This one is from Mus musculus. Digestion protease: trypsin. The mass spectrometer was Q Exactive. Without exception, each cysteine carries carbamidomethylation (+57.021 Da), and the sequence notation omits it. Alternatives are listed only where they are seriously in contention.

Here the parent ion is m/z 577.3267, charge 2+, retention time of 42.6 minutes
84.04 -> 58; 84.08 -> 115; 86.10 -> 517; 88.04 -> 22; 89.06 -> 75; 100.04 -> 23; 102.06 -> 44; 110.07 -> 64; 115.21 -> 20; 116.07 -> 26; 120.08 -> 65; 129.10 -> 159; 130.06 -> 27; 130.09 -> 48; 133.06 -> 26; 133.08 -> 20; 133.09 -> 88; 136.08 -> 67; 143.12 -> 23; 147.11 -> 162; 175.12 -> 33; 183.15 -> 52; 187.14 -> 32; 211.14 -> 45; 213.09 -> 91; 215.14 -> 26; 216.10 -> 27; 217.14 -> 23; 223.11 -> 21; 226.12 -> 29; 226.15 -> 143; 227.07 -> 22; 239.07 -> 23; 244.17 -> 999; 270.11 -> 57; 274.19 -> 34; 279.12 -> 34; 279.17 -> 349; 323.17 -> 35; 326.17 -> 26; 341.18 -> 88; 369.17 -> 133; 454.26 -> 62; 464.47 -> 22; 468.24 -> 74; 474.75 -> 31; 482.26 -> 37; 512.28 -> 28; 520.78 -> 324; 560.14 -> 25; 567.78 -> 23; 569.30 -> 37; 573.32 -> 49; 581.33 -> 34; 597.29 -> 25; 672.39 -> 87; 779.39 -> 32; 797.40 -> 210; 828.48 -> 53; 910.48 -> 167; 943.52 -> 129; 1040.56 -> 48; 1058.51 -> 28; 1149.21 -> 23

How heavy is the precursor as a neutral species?
1152.639 Da [(m/z − 1.00728) × 2].

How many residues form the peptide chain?
The peptide is 11 residues long.

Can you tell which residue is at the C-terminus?
K, that is, lysine.

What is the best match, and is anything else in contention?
{"IPDGVVTLDPK": 0.99}

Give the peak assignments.
84.08 is imm. K-NH3, 86.10 is imm. L/I, 88.04 is imm. D, 129.10 is y1-H2O+, 130.09 is y1-NH3+, 147.11 is y1+, 183.15 is a2+, 187.14 is internal TL-CO, 211.14 is b2+, 213.09 is internal PD, 215.14 is internal TL, 226.15 is y2-H2O+, 244.17 is y2+, 270.11 is internal PDG, 326.17 is b3+, 341.18 is y3-H2O+, 369.17 is internal PDGV, 454.26 is y4-H2O+, 468.24 is internal PDGVV, 482.26 is b5+, 520.78 is y10++, 573.32 is y5+, 581.33 is b6+, 672.39 is y6+, 828.48 is y8+, 910.48 is b9+, 943.52 is y9+, 1040.56 is y10+

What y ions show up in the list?
y1, y2, y5, y6, y8, y9 and y10.

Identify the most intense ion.
Peak m/z 244.17 -> y2+: the last 2 residues (PK), charge 1+.

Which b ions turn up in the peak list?
b2, b3, b5, b6 and b9.

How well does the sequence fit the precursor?
Since the calculated m/z is 577.3268, the error works out to -0.2 ppm.